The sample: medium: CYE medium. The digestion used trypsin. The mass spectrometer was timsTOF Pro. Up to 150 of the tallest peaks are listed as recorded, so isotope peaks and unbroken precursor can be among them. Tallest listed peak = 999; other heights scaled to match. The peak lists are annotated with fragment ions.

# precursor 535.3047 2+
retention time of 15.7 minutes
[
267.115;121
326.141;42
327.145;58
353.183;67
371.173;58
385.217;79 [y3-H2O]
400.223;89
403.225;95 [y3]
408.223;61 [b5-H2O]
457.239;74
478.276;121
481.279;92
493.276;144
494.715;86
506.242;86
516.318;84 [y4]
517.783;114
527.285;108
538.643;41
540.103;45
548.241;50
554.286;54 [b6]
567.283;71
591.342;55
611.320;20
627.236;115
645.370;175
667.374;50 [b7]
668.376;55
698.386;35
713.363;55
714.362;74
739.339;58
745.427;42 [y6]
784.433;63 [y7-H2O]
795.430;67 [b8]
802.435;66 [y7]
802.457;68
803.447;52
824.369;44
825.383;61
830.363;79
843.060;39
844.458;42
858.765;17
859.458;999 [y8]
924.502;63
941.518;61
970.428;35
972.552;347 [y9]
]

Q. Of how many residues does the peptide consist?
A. It contains 10 residues.

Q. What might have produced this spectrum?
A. PIGGTQLQQK
Reliability: 0.99

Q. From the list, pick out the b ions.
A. b6, b7 and b8.

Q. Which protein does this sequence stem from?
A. glutaryl-CoA dehydrogenase (ETF) (BKM63_07410, A0A1J7CM86), residues 282 to 291; number of other genes with the same peptide: 1.